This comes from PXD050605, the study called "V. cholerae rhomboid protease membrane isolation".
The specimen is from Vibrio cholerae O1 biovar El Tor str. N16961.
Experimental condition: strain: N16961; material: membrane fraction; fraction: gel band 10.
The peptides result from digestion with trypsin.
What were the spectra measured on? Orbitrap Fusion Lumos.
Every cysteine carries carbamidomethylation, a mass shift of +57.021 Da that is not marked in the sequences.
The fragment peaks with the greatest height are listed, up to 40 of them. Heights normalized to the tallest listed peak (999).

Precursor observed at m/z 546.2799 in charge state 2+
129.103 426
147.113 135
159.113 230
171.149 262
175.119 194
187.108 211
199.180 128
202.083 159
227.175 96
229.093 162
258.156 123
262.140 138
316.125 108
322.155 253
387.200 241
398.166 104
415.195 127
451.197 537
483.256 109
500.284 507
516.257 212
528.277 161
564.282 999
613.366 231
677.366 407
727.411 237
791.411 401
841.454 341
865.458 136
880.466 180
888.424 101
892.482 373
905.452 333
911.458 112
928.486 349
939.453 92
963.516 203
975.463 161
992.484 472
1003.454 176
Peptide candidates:
* VSNNLLEM[+15.9949]R, probability 0.50
* VSNNLIEM[+15.9949]R, probability 0.50
Observed mass: 1090.545 Da
Fragment assignments, taking the likeliest candidate:
| m/z | ion |
|---|---|
| 564.282 | y4 |
| 451.197 | y3 |
| 500.284 | a5 |
| 992.484 | y8 |
| 677.366 | y5 |
| 791.411 | y6 |
| 928.486 | y8-CH4SO |
| 841.454 | y7-CH4SO |
| 905.452 | y7 |
| 322.155 | y2 |
| 387.200 | y6-H2O++ |
| 727.411 | y6-CH4SO |
| 613.366 | y5-CH4SO |
| 159.113 | a2 |
| 187.108 | b2 |
| 175.119 | y1 |
| 229.093 | int NN |
| 528.277 | b5 |
| 975.463 | y8-NH3 |
| 202.083 | int SN |
| 199.180 | int LL-CO |
| 415.195 | b4 |
| 258.156 | y2-CH4SO |
| 316.125 | int SNN |
| 398.166 | b4-NH3 |
| 888.424 | y7-NH3 |
| 227.175 | int LL |